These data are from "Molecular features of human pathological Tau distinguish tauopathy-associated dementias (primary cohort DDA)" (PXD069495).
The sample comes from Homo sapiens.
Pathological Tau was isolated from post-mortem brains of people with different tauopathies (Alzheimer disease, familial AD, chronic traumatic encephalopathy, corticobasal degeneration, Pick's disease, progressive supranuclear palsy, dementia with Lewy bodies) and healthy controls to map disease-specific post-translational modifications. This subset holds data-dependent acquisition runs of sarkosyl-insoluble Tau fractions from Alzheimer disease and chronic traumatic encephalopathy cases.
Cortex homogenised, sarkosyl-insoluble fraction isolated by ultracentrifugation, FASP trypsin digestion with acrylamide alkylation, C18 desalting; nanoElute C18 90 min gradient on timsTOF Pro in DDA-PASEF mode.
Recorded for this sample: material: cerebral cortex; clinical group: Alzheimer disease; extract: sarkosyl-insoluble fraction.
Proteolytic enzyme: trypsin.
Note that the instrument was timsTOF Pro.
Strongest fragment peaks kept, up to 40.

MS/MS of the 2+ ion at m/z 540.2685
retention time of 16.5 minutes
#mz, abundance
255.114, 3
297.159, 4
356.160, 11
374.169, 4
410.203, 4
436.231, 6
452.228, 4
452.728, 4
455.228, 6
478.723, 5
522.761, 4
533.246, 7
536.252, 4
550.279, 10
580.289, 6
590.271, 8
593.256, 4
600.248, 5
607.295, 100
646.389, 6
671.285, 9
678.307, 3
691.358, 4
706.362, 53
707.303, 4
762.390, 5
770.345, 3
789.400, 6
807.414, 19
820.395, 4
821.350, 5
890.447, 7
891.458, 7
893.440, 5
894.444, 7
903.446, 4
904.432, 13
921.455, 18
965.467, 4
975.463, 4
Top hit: SANTVGNFNR
ID confidence: 99%
PTMs: none
Precursor mass error: +6.4 ppm
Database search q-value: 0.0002
From protein: A-type potassium channel modulatory protein DPP6 (DPP6, P42658)
Species: Homo sapiens
Observed mass: 1078.522 Da
Termini: one end was not made by the enzyme
Order taken from the database: S1-A2, F8-R10
Annotated peaks: {"356.160": "b4-H2O", "374.169": "b4", "436.231": "y3", "452.228": "y8-H2O++", "452.728": "y8-H2O++ iso1", "455.228": "b5-H2O", "533.246": "y4-NH3", "550.279": "y4", "590.271": "y5-NH3", "607.295": "y5", "706.362": "y6", "789.400": "y7-H2O", "807.414": "y7", "903.446": "y8-H2O", "904.432": "y8-NH3", "921.455": "y8", "975.463": "y9-NH3"}